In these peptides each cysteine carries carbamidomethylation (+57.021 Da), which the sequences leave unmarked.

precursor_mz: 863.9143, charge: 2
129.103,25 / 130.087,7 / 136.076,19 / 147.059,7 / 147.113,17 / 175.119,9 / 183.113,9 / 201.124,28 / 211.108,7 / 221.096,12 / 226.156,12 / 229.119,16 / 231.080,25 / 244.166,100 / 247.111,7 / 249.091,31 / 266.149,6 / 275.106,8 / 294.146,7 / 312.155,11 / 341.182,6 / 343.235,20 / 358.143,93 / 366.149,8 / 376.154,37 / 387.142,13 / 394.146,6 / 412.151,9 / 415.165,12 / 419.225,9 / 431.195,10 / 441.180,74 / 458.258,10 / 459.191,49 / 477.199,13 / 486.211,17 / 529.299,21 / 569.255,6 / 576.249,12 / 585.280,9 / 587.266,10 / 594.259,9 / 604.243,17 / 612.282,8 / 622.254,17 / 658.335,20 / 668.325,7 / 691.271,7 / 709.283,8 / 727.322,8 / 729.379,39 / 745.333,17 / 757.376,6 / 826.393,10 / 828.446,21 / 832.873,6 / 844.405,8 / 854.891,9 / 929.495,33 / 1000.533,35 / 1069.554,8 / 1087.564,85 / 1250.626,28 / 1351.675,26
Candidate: EVM(ox)TYSATVAEADVPK 99%
Theoretical neutral mass: 1725.8131 Da
Mass error: +0.5 ppm
Intensity explained: 72%
Cleavages seen: 14 of 15
Organism: Ectocarpus siliculosus
Measured neutral mass: 1725.814 Da
Order not fixed by the main ion series: E1-V2
Marked peaks:
y1-H2O+ 129.103
y1-NH3+ 130.087
imm. Y 136.076
y1+ 147.113
a2+ 201.124
b2-H2O+ 211.108
internal-M(ox)T-CO 221.096
y2-H2O+ 226.156
b2+ 229.119
internal-M(ox)T-H2O 231.080
y2+ 244.166
internal-VM(ox) 247.111
internal-M(ox)T 249.091
b3-CH4SO+ 312.155
y3+ 343.235
b3-H2O+ 358.143
b3+ 376.154
internal-M(ox)TY-H2O 394.146
internal-M(ox)TY 412.151
y4+ 458.258
b4-H2O+ 459.191
b4+ 477.199
y5+ 529.299
b5-H2O+ 622.254
y6+ 658.335
b6-H2O+ 709.283
y7+ 729.379
y8+ 828.446
y9+ 929.495
y10+ 1000.533
y11-H2O+ 1069.554
y11+ 1087.564
y12+ 1250.626
y13+ 1351.675

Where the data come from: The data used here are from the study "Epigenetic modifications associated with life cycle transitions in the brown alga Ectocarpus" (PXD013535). The sample is from Ectocarpus siliculosus. Proteolysis: trypsin. The instrument in this experiment was Q Exactive HF-X; ions were fragmented by HCD.